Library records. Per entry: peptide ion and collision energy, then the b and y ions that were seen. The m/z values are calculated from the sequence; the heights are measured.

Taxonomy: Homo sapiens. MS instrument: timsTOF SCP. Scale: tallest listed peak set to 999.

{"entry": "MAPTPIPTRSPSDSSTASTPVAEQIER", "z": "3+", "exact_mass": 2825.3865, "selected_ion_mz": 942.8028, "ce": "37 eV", "peakList": [[1525.732,266,"b15"],[1312.662,528,"y25++"],[1213.612,685,"y23++"],[1200.622,195,"y11"],[1165.085,538,"y22++"],[1149.609,400,"b11"],[1141.552,414,"b23++"],[1129.585,166,"y10"],[1108.543,276,"y21++"],[1077.031,404,"b22++"],[1052.556,380,"b10"],[1042.553,185,"y9"],[1041.512,400,"b21++"],[943.452,714,"b19++"],[941.505,999,"y8"],[931.442,352,"y18++"],[892.928,985,"b18++"],[849.412,752,"b17++"],[844.452,390,"y7"],[813.893,795,"b16++"],[809.423,828,"b8"],[763.369,528,"b15++"],[745.384,909,"y6"],[719.853,380,"b14++"],[694.854,771,"y13++"],[676.337,257,"b13++"],[674.347,262,"y5"],[651.338,247,"y12++"],[611.322,742,"b6"],[600.815,557,"y11++"],[575.308,357,"b11++"],[565.296,547,"y10++"],[545.304,490,"y4"],[521.780,390,"y9++"],[498.238,366,"b5"],[471.256,856,"y8++"],[417.246,409,"y3"],[401.185,447,"b4"],[373.196,304,"y6++"],[304.162,452,"y2"],[300.138,361,"b3"]]}

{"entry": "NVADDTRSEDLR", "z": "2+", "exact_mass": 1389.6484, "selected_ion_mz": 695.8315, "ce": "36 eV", "peakList": [[1103.460,348,"b10"],[991.480,113,"y8"],[988.433,348,"b9"],[876.453,256,"y7"],[772.358,198,"b7"],[619.305,355,"y5"],[532.273,150,"y4"],[403.230,373,"y3"],[288.203,999,"y2"],[285.156,388,"b3"]]}

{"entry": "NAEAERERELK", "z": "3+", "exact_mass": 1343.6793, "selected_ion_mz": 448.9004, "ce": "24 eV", "peakList": [[959.527,113,"y7"],[800.353,335,"b7"],[615.826,692,"y10++"],[599.794,229,"b10++"],[580.307,999,"y9++"],[543.252,576,"b9++"],[515.786,476,"y8++"],[480.267,125,"y7++"],[478.731,247,"b8++"],[415.746,432,"y6++"]]}

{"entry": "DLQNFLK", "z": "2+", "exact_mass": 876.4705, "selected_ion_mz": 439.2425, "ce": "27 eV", "peakList": [[762.451,152,"y6"],[649.367,999,"y5"],[618.288,120,"b5"],[521.308,602,"y4"],[471.220,221,"b4"],[407.265,392,"y3"],[357.177,117,"b3"],[260.197,237,"y2"]]}

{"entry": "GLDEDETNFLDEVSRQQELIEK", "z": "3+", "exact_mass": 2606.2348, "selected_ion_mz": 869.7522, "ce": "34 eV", "peakList": [[1219.072,371,"y20++"],[1166.551,74,"b20++"],[1130.616,709,"y9"],[1097.037,540,"y18++"],[1039.524,412,"y17++"],[975.002,999,"y16++"],[924.916,61,"b16++"],[924.479,621,"y15++"],[867.457,506,"y14++"],[793.923,736,"y13++"],[760.300,364,"b7"],[737.381,560,"y12++"],[659.252,661,"b6"],[565.812,770,"y9++"],[530.209,493,"b5"],[502.324,61,"y4"],[415.182,412,"b4"],[286.140,635,"b3"]]}

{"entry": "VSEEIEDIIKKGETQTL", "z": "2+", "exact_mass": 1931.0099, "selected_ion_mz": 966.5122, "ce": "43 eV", "peakList": [[1374.747,871,"y12"],[1028.515,842,"b9"],[1017.594,999,"y9"],[915.431,571,"b8"],[904.510,728,"y8"],[802.346,828,"b7"],[776.415,970,"y7"],[648.320,157,"y6"]]}

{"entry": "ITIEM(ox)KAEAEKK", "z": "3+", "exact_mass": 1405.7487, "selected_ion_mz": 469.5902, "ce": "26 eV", "peakList": [[1079.540,347,"y9"],[950.498,333,"y8"],[803.462,638,"y7"],[675.367,666,"y6"],[647.340,666,"y11++"],[604.330,201,"y5"],[604.301,631,"b5"],[596.816,833,"y10++"],[540.274,736,"y9++"],[475.752,694,"y8++"],[475.287,680,"y4"],[466.742,999,"b8++"],[457.266,180,"b4"],[404.250,166,"y3"],[275.208,700,"y2"],[215.139,937,"b2"]]}

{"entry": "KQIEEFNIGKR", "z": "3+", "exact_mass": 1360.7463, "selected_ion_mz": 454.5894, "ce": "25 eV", "peakList": [[992.516,493,"y8"],[889.441,579,"b7"],[863.473,302,"y7"],[775.398,131,"b6"],[734.431,434,"y6"],[628.330,381,"b5"],[587.362,979,"y5"],[553.304,789,"y9++"],[499.287,381,"b4"],[496.762,697,"y8++"],[473.319,552,"y4"],[445.224,473,"b7++"],[432.240,440,"y7++"],[370.245,335,"b3"],[360.235,999,"y3"],[314.669,690,"b5++"],[237.163,933,"y4++"]]}

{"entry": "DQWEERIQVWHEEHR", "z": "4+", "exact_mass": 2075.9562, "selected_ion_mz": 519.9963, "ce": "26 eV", "peakList": [[893.401,629,"y6"],[824.403,712,"y12++"],[818.879,999,"b12++"],[707.322,453,"y5"],[570.263,583,"y4"],[496.738,888,"y7++"],[441.220,712,"y3"],[312.178,860,"y2"]]}

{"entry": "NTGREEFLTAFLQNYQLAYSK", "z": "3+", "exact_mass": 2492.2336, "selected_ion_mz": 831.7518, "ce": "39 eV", "peakList": [[1266.611,342,"b11"],[1227.637,329,"y10"],[1114.553,290,"y9"],[1049.024,58,"b18++"],[1048.506,509,"b9"],[986.494,232,"y8"],[947.458,548,"b8"],[892.934,838,"b15++"],[872.451,696,"y7"],[834.374,574,"b7"],[709.388,599,"y6"],[690.351,915,"b12++"],[687.306,419,"b6"],[581.329,612,"y5"],[560.275,632,"b10++"],[524.757,696,"b9++"],[474.233,999,"b8++"],[468.245,464,"y4"],[397.208,535,"y3"]]}

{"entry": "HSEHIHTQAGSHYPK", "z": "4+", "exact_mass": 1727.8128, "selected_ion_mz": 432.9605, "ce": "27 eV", "peakList": [[1322.599,75,"b12"],[1125.544,749,"y10"],[1098.508,466,"b10"],[759.378,358,"y7"],[741.343,624,"b6"],[604.284,999,"b5"],[593.273,966,"b11++"],[491.200,824,"b4"],[444.222,633,"y8++"],[380.193,583,"y7++"],[354.141,575,"b3"],[344.674,974,"y6++"]]}

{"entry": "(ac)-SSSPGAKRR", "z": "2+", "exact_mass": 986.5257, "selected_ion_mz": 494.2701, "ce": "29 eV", "peakList": [[858.490,117,"y8"],[771.458,150,"y7"],[684.426,999,"y6"],[587.374,54,"y5"],[530.352,81,"y4"],[401.167,79,"b4"],[331.220,84,"y2"],[304.114,82,"b3"],[217.082,95,"b2"]]}

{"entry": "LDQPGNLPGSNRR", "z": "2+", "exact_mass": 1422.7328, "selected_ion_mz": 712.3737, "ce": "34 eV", "peakList": [[1067.570,422,"y10"],[738.378,707,"b7"],[686.369,544,"y6"],[589.316,999,"y5"],[357.177,536,"b3"]]}